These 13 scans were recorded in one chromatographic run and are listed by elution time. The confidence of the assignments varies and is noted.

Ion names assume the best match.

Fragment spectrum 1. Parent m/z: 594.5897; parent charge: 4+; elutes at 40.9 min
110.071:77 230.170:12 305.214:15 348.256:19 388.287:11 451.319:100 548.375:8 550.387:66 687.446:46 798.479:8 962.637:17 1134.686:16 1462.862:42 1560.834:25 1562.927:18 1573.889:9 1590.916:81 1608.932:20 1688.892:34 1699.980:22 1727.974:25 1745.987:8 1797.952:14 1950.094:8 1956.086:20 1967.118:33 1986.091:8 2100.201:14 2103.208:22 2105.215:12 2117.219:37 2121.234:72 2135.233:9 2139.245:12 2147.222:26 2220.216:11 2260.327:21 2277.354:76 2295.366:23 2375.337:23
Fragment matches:
110.071: H immonium
305.214: cleaved tag
451.319: y1
550.387: y2
687.446: y3
798.479: y4-NH3
962.637: b3-H3PO4
1134.686: b5-H3PO4
1462.862: b8-H3PO4
1560.834: b8
1590.916: b9-H3PO4
1688.892: b9
1727.974: b10-H3PO4
2375.337: parent
Leading candidate: [TMTpro]-RK[TMTpro]S[Phospho]GDSIQQHVK[TMTpro]
Confidence: 0.90
Other candidates: [TMTpro]-RK[TMTpro]SGDS[Phospho]IQQHVK[TMTpro] (0.05)
The site of the modification is ambiguous.
Formula: C81[13C]21H175N24[15N]6O31P
Mass error: -0.3 ppm
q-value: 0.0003

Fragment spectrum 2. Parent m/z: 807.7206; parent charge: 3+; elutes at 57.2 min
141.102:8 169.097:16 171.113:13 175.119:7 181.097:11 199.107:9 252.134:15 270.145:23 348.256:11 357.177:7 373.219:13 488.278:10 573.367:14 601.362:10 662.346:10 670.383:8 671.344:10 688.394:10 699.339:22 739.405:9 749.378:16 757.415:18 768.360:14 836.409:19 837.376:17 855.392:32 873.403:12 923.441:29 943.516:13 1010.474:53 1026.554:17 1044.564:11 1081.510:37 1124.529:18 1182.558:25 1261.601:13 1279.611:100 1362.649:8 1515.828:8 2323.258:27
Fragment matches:
141.102: int. PA-CO
169.097: int. PA
171.113: int. TP-CO
175.119: y1
181.097: int. TP-H2O
199.107: int. TP
252.134: int. PAT-H2O
270.145: int. PAT
357.177: int. SPAT
373.219: y3
488.278: b2-H3PO4
601.362: b3-H3PO4
662.346: y6
671.344: a3
688.394: b4-H3PO4
699.339: b3
749.378: y7
768.360: b4-H2O
836.409: y8
855.392: b5-H2O
873.403: b5
923.441: y9
943.516: b7-H3PO4
1010.474: y10
1044.564: b8-H3PO4
1081.510: y11
1124.529: b8-H2O
1182.558: y12
1261.601: y13-H2O
1279.611: y13
1362.649: y14-H2O
Leading candidate: [TMTpro]-S[Phospho]NISSPATPTASSSSSTTPTR
Confidence: 0.99
Formula: C89[13C]7H163N26[15N]2O42P
Mass error: +0.3 ppm
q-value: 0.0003

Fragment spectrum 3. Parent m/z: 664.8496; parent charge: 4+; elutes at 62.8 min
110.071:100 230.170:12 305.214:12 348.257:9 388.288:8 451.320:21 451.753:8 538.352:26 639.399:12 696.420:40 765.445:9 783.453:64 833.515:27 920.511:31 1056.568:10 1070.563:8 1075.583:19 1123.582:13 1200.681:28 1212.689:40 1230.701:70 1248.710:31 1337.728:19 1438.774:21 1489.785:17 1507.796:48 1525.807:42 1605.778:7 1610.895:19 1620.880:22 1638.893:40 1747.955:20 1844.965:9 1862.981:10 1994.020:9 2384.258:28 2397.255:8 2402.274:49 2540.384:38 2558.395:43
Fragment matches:
110.071: H immonium
305.214: cleaved tag
451.320: y1
451.753: y6-H2O++
538.352: y2
639.399: y3
696.420: y4
765.445: y5-H2O
783.453: y5
920.511: y6
1337.728: b9-H3PO4
1438.774: b10-H3PO4
1525.807: b11-H3PO4
1605.778: b11-H2O
1638.893: b12-H3PO4
1862.981: b14-H3PO4
Leading candidate: [TMTpro]-S[Phospho]LPDRTPFHTSLHSGTSK[TMTpro]
Confidence: 0.55
Other candidates: [TMTpro]-SLPDRT[Phospho]PFHTSLHSGTSK[TMTpro] (0.40)
The site of the modification is ambiguous.

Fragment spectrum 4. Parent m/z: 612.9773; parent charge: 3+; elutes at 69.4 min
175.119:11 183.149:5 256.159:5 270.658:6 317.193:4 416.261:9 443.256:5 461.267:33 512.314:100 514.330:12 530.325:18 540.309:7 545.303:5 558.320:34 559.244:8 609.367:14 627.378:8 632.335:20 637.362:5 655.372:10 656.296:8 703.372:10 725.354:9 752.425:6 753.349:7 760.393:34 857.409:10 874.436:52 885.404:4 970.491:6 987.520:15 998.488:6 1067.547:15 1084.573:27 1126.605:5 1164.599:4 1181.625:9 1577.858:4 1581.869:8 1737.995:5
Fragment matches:
175.119: y1
317.193: y3
416.261: y4
461.267: b2-H3PO4
545.303: y5
558.320: b3-H3PO4
559.244: b2
632.335: y6
655.372: b4-H3PO4
656.296: b3
703.372: y7
725.354: a4
752.425: b5-H3PO4
753.349: b4
760.393: y8
857.409: y9-NH3
874.436: y9
970.491: y10-NH3
987.520: y10
1067.547: y11-NH3
1084.573: y11
1164.599: y12-NH3
1181.625: y12
Leading candidate: [TMTpro]-SS[Phospho]PPPLNGASEVAAR
Confidence: 0.55
Other candidates: [TMTpro]-S[Phospho]SPPPLNGASEVAAR (0.45)
The site of the modification is ambiguous.

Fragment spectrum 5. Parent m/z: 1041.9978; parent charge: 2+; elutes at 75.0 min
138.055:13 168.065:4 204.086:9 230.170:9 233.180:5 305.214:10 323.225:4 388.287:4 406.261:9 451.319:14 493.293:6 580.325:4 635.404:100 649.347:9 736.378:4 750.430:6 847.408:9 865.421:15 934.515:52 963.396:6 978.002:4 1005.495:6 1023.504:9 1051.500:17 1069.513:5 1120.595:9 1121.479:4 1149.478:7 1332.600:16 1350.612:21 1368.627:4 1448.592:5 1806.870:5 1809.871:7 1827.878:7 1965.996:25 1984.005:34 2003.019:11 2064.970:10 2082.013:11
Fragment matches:
305.214: cleaved tag
406.261: b1
451.319: y1
493.293: b2
580.325: b3
635.404: y3
649.347: b4-H3PO4
736.378: b5-H3PO4
750.430: y4
865.421: b6-H3PO4
934.515: y6
963.396: b6
1051.500: b7-H3PO4
1120.595: y7
1121.479: a7
1149.478: b7
1350.612: b10-H3PO4
1448.592: b10
Leading candidate: [TMTpro]-TSSS[Phospho]SEWPSDPSK[TMTpro]
Confidence: 0.65
Other candidates: [TMTpro]-TSSSS[Phospho]EWPSDPSK[TMTpro] (0.25); [TMTpro]-TSS[Phospho]SSEWPSDPSK[TMTpro] (0.10)
The site of the modification is ambiguous.

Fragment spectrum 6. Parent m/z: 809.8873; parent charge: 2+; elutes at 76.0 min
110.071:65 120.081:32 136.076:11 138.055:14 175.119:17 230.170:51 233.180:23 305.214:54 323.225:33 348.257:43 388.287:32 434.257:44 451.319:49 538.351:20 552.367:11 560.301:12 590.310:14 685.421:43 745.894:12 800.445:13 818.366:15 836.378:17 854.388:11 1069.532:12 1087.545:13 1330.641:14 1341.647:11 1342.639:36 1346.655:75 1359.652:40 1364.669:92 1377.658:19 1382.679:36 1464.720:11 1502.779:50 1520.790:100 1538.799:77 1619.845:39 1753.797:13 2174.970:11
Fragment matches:
120.081: F immonium
305.214: cleaved tag
434.257: b1
451.319: y1
538.351: y2
590.310: b3-H3PO4
685.421: y3
800.445: y4
836.378: b5-H3PO4
1087.545: y7-H3PO4
Leading candidate: [TMTpro]-ESS[Phospho]MDFSK[TMTpro]
Confidence: 0.65
Other candidates: [TMTpro]-ES[Phospho]SMDFSK[TMTpro] (0.35)
The site of the modification is ambiguous.

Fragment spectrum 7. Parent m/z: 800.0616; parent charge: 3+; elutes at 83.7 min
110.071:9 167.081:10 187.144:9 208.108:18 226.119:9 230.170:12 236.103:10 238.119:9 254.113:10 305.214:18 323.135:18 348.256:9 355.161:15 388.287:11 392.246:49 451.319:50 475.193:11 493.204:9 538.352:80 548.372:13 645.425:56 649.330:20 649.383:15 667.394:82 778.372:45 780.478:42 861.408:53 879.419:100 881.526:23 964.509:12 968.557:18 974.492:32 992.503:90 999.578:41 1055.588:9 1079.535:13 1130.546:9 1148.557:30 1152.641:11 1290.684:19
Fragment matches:
305.214: cleaved tag
392.246: b1
451.319: y1
538.352: y2
649.330: b3
649.383: y3-H2O
667.394: y3
778.372: b4
780.478: y4
861.408: b5-H2O
879.419: b5
881.526: y5
964.509: a6
968.557: y6
974.492: b6-H2O
992.503: b6
1055.588: y7
1079.535: b7
1148.557: b8-H3PO4
1152.641: y8
Leading candidate: [TMTpro]-SPC[Carbamidomethyl]ETISS[Phospho]PSSTLESK[TMTpro]
Confidence: 0.98
Formula: C85[13C]14H167N20[15N]4O39PS
Mass error: -0.1 ppm
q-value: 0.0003

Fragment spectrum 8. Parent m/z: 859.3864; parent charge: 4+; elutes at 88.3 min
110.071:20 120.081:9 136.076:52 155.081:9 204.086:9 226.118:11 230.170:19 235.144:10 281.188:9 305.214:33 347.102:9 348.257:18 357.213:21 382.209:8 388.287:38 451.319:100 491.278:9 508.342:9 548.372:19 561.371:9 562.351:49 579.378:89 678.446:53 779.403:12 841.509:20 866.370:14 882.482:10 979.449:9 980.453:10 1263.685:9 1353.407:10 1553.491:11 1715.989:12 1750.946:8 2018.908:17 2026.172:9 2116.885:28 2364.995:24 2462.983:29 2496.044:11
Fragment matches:
110.071: H immonium
120.081: F immonium
136.076: Y immonium
305.214: cleaved tag
347.102: int. GC[Carbamidomethyl]E
451.319: y1
561.371: y2-H2O
562.351: y2-NH3
579.378: y2
678.446: y3
779.403: int. K[TMTpro]GC[Carbamidomethyl]E
841.509: y4
1553.491: b13-H2O
1750.946: y9
2018.908: b15-H3PO4
2116.885: b15
2364.995: b18-H3PO4
2462.983: b18
2496.044: b19-H3PO4
Leading candidate: [Acetyl]-AS[Phospho]PSC[Carbamidomethyl]FHSEDEDSLK[TMTpro]GC[Carbamidomethyl]EMYVQK[TMTpro]
Confidence: 0.55
Other candidates: [Acetyl]-ASPS[Phospho]C[Carbamidomethyl]FHSEDEDSLK[TMTpro]GC[Carbamidomethyl]EMYVQK[TMTpro] (0.15); [Acetyl]-ASPSC[Carbamidomethyl]FHS[Phospho]EDEDSLK[TMTpro]GC[Carbamidomethyl]EMYVQK[TMTpro] (0.10); [Acetyl]-ASPSC[Carbamidomethyl]FHSEDEDS[Phospho]LK[TMTpro]GC[Carbamidomethyl]EMYVQK[TMTpro] (0.10)
The site of the modification is ambiguous.

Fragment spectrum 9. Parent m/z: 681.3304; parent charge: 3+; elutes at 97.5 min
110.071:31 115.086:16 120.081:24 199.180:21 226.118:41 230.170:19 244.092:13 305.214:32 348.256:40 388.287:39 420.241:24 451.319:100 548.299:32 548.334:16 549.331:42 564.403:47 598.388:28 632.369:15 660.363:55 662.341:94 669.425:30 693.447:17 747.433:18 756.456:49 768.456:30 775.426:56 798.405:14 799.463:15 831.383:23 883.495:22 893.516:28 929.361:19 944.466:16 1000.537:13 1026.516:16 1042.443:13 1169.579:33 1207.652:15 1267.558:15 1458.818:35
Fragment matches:
305.214: cleaved tag
420.241: b1
548.299: b2
662.341: b3
747.433: a4
775.426: b4
831.383: y7-H3PO4
929.361: y7
944.466: y8-H3PO4
1000.537: b6
1042.443: y8
1169.579: y10-H3PO4
1267.558: y10
Leading candidate: [TMTpro]-DQNLPQILEES[Phospho]RSE
Confidence: 0.70
Other candidates: [TMTpro]-DQNLPQILEESRS[Phospho]E (0.20)
The site of the modification is ambiguous.

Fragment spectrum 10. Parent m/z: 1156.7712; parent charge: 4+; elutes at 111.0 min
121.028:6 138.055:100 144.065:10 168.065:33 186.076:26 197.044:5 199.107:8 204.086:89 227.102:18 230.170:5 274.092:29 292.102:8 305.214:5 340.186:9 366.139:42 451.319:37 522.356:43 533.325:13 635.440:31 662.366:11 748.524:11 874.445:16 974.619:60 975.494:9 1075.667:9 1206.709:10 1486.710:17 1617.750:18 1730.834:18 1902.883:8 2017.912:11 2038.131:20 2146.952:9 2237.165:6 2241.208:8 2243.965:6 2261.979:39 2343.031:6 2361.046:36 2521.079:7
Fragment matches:
199.107: int. TP
227.102: int. EP
305.214: cleaved tag
340.186: int. PEI
451.319: y1
522.356: y2
533.325: b2
635.440: y3
662.366: b3
748.524: y4
874.445: b5
974.619: y6
975.494: b6
1075.667: y7
1206.709: y8
1486.710: b10
1617.750: b11
1730.834: b12
1902.883: b14
2017.912: b15
2146.952: b16
2243.965: b17-H2O
2261.979: b17
2343.031: b18-H2O
2361.046: b18
2521.079: b19
Leading candidate: [TMTpro]-IDEPDTPYHNMIGDDEDVC[Carbamidomethyl]SDS[Phospho]EGNEVMTPEILAK[TMTpro]
Confidence: 0.55
Other candidates: [TMTpro]-IDEPDTPYHNMIGDDEDVC[Carbamidomethyl]S[Phospho]DSEGNEVMTPEILAK[TMTpro] (0.45)
The site of the modification is ambiguous.

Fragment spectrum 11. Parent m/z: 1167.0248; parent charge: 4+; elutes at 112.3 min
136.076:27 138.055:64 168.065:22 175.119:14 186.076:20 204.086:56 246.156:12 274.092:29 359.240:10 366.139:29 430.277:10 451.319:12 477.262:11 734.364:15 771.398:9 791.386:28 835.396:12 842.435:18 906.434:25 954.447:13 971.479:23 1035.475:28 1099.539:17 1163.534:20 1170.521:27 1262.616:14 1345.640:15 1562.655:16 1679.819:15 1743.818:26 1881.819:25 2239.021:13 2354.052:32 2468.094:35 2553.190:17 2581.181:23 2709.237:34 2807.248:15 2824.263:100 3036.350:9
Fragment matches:
136.076: Y immonium
175.119: y1
246.156: y2
359.240: y3
430.277: y4
477.262: b2
734.364: b5
771.398: y7-CH4SO
791.386: b6
835.396: y7
842.435: y8-CH4SO
906.434: y8
954.447: b7
971.479: y9-CH4SO
1035.475: y9
1099.539: y10-CH4SO
1163.534: y10
1170.521: b9
1345.640: y12-H3PO4
1562.655: b13
1743.818: y16-H3PO4
1881.819: b15
2239.021: b18
2354.052: b19
2468.094: b20
2553.190: a21
2581.181: b21
2709.237: b22
2807.248: b23-NH3
2824.263: b23
3036.350: b25
Leading candidate: [TMTpro]-GDEGAGYTDGYGDYRPLFDNLQDPDSVS[Phospho]LQEAEM[Oxidation]EALAR
Confidence: 0.85
Other candidates: [TMTpro]-GDEGAGYTDGYGDYRPLFDNLQDPDS[Phospho]VSLQEAEM[Oxidation]EALAR (0.15)
The site of the modification is ambiguous.
Formula: C190[13C]7H296N49[15N]2O76PS
Mass error: +4.3 ppm
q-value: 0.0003

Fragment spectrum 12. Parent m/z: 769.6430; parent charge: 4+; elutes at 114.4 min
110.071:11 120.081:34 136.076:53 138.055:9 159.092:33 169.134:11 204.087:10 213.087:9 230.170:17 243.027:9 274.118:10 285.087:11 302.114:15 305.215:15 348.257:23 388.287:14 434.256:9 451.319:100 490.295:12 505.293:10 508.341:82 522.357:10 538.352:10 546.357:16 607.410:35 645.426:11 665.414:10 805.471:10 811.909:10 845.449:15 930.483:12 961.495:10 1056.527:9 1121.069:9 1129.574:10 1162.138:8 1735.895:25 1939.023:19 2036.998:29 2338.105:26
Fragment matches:
159.092: W immonium
274.118: int. WD-CO
302.114: int. WD
305.215: cleaved tag
434.256: b1
451.319: y1
505.293: b2
508.341: y2
607.410: y3
811.909: b12++
930.483: b7-H3PO4
961.495: b14++
1735.895: b13
1939.023: b15-H3PO4
2036.998: b15
2338.105: b17
Leading candidate: [TMTpro]-EAPGTTS[Phospho]PLRVELWDWDMVGK[TMTpro]
Confidence: 0.70
Other candidates: [TMTpro]-EAPGTT[Phospho]SPLRVELWDWDMVGK[TMTpro] (0.15); [TMTpro]-EAPGT[Phospho]TSPLRVELWDWDMVGK[TMTpro] (0.15)
The site of the modification is ambiguous.

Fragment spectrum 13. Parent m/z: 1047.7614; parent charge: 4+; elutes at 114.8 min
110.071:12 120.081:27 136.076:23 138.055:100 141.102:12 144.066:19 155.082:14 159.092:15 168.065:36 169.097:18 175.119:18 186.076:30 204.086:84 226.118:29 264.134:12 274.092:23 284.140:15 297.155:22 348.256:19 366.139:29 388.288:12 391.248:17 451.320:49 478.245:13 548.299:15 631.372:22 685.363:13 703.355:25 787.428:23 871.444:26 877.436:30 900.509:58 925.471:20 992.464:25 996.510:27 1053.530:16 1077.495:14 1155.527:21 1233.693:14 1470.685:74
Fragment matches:
120.081: F immonium
136.076: Y immonium
159.092: W immonium
175.119: y1
226.118: int. AGP
297.155: int. PAQ
478.245: int. PPPW
631.372: b4-H3PO4
685.363: y6-H2O
703.355: int. PPPWPQ
877.436: y8
925.471: b6
992.464: y9
996.510: b7
1053.530: b8
1155.527: y10
1470.685: y13
Leading candidate: [TMTpro]-GISS[Phospho]PVAGPAQPPPWPQPAPWSQPAFYDSSEQIASR
Confidence: 0.70
Other candidates: [TMTpro]-GIS[Phospho]SPVAGPAQPPPWPQPAPWSQPAFYDSSEQIASR (0.20)
The site of the modification is ambiguous.

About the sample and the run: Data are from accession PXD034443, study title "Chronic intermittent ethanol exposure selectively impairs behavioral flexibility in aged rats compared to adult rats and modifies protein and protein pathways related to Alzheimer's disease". The sample was sourced from Rattus norvegicus. Sample conditions: material: hippocampus; time: aged (70 weeks old at start); extract: phosphopeptide enrichment; tmt mix: ethanol gavage and water gavage rats; fraction: 5. Digestion of the proteins employed trypsin. Instrument of acquisition: Q Exactive HF.